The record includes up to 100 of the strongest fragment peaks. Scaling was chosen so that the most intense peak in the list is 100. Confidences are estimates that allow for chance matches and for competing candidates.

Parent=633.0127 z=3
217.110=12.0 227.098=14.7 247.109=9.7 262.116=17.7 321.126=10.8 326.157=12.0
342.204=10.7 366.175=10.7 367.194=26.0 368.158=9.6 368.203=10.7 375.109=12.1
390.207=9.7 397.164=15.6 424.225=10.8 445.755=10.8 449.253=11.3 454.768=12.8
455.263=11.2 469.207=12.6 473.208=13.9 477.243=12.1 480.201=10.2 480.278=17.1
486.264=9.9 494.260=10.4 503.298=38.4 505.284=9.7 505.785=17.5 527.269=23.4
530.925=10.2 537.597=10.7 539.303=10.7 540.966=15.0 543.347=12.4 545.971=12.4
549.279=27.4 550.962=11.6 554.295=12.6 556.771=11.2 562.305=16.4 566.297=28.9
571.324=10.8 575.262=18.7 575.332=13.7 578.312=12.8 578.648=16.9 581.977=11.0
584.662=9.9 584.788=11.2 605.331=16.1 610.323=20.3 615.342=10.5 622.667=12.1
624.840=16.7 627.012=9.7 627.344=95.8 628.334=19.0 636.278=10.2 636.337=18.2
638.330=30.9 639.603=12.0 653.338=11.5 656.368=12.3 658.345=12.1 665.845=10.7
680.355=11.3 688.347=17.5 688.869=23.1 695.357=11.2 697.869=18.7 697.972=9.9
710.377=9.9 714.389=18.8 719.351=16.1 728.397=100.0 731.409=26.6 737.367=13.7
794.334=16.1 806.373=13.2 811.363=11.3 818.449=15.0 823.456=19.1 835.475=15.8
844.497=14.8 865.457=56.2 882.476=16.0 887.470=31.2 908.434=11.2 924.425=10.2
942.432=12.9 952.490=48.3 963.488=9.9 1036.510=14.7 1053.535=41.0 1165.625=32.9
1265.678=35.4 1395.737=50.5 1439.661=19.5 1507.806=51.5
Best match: FNKLEVLTSHTFYGLK (prob. 99%)
Monoisotopic mass: 1896.0145 Da
Precursor error: +0.9 ppm
Backbone bonds with an ion: 11 of 15
Order taken from the database: F1-N2, Y13-K16
Ion assignments:
y6	728.397
y5	627.344
y7	865.457
y13	1507.806
y8	952.490
y9	1053.535
b4	503.298
y11	1265.678
b6	731.409
y9²⁺	527.269
y12-H2O²⁺	688.869
y5-NH3	610.323
b6-NH3	714.389
y12²⁺	697.869
b2	262.116
y4	480.278
y11-NH3²⁺	624.840
y14²⁺	818.449
b7	844.497
y9-NH3	1036.510
int TFYG	469.207
y14³⁺	545.971
y7-H2O²⁺	424.225
int LEV	342.204
b4-NH3	486.264
y6-H2O	710.377
b3	390.207
prec-H2O³⁺	627.012
int FYG	368.158

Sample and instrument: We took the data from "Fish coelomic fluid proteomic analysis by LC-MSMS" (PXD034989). Enzymatic digestion was performed using trypsin. Spectrometer: timsTOF Pro.